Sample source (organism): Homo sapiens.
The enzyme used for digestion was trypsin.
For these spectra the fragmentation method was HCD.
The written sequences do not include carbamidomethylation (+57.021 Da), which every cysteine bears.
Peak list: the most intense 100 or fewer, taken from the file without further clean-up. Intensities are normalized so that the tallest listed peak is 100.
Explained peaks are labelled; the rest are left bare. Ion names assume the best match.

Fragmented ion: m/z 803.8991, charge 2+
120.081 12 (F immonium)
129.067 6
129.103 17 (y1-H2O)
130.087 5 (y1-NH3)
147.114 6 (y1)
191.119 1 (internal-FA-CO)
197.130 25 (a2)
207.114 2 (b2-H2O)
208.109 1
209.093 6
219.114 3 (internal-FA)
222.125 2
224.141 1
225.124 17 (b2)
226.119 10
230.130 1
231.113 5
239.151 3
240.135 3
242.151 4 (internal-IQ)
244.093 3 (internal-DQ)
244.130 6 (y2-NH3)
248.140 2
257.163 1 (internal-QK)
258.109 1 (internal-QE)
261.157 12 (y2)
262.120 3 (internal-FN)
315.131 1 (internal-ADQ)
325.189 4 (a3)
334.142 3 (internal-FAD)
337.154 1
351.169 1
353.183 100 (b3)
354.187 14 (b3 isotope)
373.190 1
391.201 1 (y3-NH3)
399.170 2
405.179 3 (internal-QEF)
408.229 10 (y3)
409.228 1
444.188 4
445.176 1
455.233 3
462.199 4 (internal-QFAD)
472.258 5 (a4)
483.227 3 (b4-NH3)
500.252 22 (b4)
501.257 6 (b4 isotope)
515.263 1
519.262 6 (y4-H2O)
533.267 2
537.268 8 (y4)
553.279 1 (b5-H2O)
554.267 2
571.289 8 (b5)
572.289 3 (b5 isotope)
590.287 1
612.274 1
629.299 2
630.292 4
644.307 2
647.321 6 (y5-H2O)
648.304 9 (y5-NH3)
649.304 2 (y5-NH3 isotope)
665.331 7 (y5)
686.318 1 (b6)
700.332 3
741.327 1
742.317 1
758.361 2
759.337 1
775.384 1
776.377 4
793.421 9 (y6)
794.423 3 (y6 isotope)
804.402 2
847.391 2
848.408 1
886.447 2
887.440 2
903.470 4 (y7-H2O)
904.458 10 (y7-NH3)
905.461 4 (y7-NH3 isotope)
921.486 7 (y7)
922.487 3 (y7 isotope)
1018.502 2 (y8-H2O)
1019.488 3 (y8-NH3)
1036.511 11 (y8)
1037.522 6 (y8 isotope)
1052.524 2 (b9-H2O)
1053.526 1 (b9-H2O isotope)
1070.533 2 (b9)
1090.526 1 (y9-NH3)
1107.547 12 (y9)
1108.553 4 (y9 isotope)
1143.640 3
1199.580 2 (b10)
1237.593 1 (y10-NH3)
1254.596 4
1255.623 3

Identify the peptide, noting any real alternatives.
(pyro)-QIQFADQKQEFNK
Reliability: near certain, 99%

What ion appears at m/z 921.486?
It is y7 at m/z 921.486: the last 7 residues (QKQEFNK), charge 1+.

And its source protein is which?
Adenosylhomocysteinase 3 (AHCYL2, Q96HN2), residues 122 to 134.

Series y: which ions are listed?
y1, y2, y3, y4, y5, y6, y7, y8 and y9.